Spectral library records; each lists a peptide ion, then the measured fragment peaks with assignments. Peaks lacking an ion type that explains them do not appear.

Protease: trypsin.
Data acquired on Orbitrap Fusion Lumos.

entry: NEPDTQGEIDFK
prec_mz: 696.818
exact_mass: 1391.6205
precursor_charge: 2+
mass: [129.102,130.086,147.112,185.092,199.071,213.086,216.097,217.081,226.082,244.092,294.181,314.134,409.206,442.193,522.291,628.254,708.354,819.386,937.458,1052.485,1131.520,1149.536]
intensity: [22,8,15,13,21,22,44,8,19,21,40,11,17,8,12,17,44,12,42,36,23,100]
ion: ["y1-H2O","y1-NH3","y1","internal PD-CO","internal DT-H2O","internal PD","a2","internal DT","b2-H2O","b2","y2","internal PDT","y3","internal PDTQ","y4","internal PDTQGE","y6","y7-NH3","y8","y9","y10-H2O","y10"]
P(correct): 99%

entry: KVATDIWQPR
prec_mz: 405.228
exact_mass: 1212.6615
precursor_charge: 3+
mass: [158.093,159.092,171.113,175.119,211.144,255.145,272.172,382.222,383.203,400.231,497.272,515.282,586.309,600.370,628.365]
intensity: [8,91,6,54,7,17,67,13,31,52,8,47,100,15,22]
ion: ["y1-NH3","imm(W)","internal VA","y1","b2-NH3","y2-NH3","y2","y3-H2O","y3-NH3","y3","b5-H2O","b5","y4","a6","b6"]
P(correct): 99%